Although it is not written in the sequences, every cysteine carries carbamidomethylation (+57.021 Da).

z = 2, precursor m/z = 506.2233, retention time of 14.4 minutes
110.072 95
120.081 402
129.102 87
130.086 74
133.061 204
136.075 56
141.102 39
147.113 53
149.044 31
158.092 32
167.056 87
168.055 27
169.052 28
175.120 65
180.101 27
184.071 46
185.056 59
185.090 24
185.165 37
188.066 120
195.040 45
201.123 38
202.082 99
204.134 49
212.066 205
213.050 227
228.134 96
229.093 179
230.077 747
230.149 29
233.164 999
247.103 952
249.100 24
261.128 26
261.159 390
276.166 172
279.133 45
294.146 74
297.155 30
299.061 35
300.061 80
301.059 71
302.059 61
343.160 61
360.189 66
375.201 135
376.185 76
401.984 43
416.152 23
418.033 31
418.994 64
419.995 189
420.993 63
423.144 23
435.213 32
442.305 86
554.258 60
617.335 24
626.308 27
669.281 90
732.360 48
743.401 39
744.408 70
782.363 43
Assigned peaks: 175.12 = y1 +R, 276.17 = y2 +T, 554.26 = y4 +YD, 669.28 = y5 +D, 782.36 = y6 +I, 230.08 = b2 +ND, 343.16 = b3 +I, 158.09 = y1-NH3, 212.07 = b2-H2O, 213.05 = b2-NH3, 202.08 = a2, 136.08 = imm(Y)
Best candidate: NDIDYDTR
How sure: secure
Formula: C41H62N12O18
Calculated mass: 1010.4305 Da
Precursor error: +1.5 ppm
Share of listed intensity explained: 25%
Bond coverage: 5 of 7
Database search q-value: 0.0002
Observed mass: 1010.432 Da

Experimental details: Enzyme: trypsin. Tandem mass spectra were obtained on Q Exactive by means of HCD fragmentation.